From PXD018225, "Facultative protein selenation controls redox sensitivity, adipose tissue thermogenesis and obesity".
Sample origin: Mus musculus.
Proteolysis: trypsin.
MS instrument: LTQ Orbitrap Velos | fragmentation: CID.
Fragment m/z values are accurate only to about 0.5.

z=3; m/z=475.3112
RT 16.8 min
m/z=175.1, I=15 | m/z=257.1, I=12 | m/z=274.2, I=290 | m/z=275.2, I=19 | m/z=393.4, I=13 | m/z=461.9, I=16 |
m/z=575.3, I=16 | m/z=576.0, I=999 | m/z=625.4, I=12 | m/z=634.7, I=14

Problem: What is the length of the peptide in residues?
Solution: Its length is 8 residues.

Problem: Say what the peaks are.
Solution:
274.2  y2+
576.0  b6++

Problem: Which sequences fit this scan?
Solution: [TMT6plex]-K[TMT6plex]VVHLDVR
Match confidence: 99%

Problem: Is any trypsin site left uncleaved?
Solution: No cut occurred after K1, so the count is 1.

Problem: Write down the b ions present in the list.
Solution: b6.